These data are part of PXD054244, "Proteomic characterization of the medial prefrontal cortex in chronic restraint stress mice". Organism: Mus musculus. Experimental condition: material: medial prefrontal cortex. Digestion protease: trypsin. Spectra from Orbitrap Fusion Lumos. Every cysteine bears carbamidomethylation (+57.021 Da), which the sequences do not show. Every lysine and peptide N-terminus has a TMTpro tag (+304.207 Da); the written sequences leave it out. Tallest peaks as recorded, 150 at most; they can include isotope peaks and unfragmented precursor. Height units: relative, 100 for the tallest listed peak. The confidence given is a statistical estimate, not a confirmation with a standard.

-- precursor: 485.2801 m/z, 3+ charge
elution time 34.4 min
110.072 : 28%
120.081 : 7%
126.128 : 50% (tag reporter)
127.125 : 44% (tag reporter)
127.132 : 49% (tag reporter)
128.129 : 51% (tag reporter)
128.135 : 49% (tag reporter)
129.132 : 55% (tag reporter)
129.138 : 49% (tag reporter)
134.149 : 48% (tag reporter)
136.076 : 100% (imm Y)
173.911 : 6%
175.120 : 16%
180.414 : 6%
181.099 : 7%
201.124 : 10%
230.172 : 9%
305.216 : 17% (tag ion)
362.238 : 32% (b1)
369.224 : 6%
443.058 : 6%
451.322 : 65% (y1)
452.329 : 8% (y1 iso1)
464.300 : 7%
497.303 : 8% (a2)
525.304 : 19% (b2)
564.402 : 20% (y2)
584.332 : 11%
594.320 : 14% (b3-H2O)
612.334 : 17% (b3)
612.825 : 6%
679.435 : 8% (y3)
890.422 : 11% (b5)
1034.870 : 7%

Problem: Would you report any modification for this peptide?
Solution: No, none.

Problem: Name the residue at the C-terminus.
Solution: Lysine, i.e. K.

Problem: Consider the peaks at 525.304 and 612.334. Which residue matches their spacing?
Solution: Delta = 87.030; match: serine (S) (residue mass 87.032).

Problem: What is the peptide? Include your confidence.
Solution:
  GYSYDLK, 0.99